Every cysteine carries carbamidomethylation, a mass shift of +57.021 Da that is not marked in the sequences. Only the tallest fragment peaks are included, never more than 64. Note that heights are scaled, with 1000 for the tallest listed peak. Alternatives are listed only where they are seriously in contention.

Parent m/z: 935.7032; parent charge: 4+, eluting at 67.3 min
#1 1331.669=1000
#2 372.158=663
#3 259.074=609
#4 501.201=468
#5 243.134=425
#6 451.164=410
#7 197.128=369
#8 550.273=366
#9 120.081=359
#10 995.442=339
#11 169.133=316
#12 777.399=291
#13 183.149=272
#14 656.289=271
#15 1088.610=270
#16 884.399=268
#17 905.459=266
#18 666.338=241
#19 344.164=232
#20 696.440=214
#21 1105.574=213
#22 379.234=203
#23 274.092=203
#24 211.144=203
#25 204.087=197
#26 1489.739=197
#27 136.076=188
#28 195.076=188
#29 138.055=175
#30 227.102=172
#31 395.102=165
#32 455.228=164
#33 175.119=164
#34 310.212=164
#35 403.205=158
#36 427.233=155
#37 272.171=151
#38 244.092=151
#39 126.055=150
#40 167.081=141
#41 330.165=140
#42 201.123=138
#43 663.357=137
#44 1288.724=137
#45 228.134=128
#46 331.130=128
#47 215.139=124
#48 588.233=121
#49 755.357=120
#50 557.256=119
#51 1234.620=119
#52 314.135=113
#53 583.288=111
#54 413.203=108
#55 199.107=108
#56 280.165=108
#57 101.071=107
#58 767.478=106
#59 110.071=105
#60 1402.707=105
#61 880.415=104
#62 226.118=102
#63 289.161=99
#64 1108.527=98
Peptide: QMLESSGDPLPLSDQDVEPVLSAPESLQNLFNNR
Conf.: probable, 90%
Formula: C160H255N43O58S
Intensity explained: 33%
Bonds covered: 12 of 33
Protein: Protein virilizer homolog (VIRMA, Q69YN4)
Location: 1482-1515
Protein's organism: Homo sapiens
Precursor neutral mass: 3738.784 Da
Assigned peaks:
ion	m/z
y1	175.119
y2	289.161
y3	403.205
y4	550.273
y5	663.357
y6	777.399
y7	905.459
y9	1105.574
y10	1234.620
y11	1331.669
y11(2+)	666.338
y12	1402.707
y13	1489.739
a1	101.071
internal PVL	310.212
internal PES	314.135
internal LES	330.165
internal PLSD	413.203
internal PLSDQD	656.289
F immonium	120.081

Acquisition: Sampled organism(s): Homo sapiens. Experimental condition: material: T lymphocyte nuclei; silac mix: resting vs IL-2 stimulated 5 min. The protease used was trypsin. Fragmentation mode: HCD.